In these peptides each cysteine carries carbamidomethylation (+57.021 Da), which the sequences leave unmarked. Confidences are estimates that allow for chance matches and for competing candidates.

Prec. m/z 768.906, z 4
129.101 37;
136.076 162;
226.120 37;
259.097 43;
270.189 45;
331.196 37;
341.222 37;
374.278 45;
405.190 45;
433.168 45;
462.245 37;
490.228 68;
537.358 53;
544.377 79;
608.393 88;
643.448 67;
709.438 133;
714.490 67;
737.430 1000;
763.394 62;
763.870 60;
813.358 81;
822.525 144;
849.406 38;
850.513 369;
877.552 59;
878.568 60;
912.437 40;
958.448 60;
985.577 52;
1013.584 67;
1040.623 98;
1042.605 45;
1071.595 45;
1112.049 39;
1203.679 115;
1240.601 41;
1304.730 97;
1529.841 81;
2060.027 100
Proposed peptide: LRPVAAEIYGTEENPQTYYYAVAVVKK
Chance of being right: 99%
Matched intensity: 83%
Neutral mass: 3071.595 Da
Residues the ladder does not order: L1-R2, P3-A5, G10-N14, P15-Q16, A23-V24, V25-K27
Ion assignments: 374.278 (y3 +VKK) | 544.377 (y5 +AV) | 643.448 (y6 +V) | 714.490 (y7 +A) | 877.552 (y8 +Y) | 1040.623 (y9 +Y) | 1203.679 (y10 +Y) | 1304.730 (y11 +T) | 1529.841 (y13 +PQ) | 2060.027 (y18) | 1112.049 (y19^2 +Y) | 270.189 (b2 +LR) | 537.358 (b5 +PVA) | 608.393 (b6 +A) | 737.430 (b7 +E) | 850.513 (b8 +I) | 1013.584 (b9 +Y) | 129.101 (y1-H2O) | 763.394 (b14-H2O^2) | 763.870 (b14-NH3^2) | 709.438 (a7) | 822.525 (a8) | 226.120 (PQ internal) | 341.222 (AVAV internal) | 490.228 (PQTY internal) | 136.076 (imm. Y)

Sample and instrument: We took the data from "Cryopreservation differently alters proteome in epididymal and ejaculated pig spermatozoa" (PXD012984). Taxonomy: Sus scrofa domesticus. Conditions of this sample: material: spermatozoa. The protease here was trypsin. For these measurements the instrument was TripleTOF 5600.